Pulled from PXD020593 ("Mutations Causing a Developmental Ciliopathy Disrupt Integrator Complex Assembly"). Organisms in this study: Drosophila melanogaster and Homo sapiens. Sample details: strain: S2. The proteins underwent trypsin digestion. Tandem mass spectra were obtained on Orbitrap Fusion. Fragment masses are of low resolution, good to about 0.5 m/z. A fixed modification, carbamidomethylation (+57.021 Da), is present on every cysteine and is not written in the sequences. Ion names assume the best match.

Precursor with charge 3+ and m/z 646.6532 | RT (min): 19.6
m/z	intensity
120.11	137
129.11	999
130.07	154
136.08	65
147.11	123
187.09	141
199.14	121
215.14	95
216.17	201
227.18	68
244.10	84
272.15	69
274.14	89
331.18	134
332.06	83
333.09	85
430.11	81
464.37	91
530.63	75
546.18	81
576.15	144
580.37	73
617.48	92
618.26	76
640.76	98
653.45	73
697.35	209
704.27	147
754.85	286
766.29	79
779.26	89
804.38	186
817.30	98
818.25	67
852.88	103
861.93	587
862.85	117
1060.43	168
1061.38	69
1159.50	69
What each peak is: y1+ (147.11); y3+ (333.09); y5+ (576.15); y6+ (704.27); y7+ (817.30); y9+ (1060.43); y10+ (1159.50); y10++ (580.37); y12++ (697.35); y13++ (754.85); y14++ (804.38); y15++ (861.93); b3+ (331.18); b4+ (430.11); b7+ (779.26); y1-H2O+ (129.11); y8-H2O++ (464.37); y15-H2O++ (852.88); b11++ or y16+++ (617.48); precursor-H2O+++ (640.76); imm. F (120.11); y9+ isotope (1061.38)
Best match: SKDVDSFVDQLKNEGEK
Probability: 0.99
Formula: C82H132N22O32
Mass error: -0.0 ppm
Stretches of unproven order: S1-K2, S6-F7, D9-Q10, N13-E14, G15-E16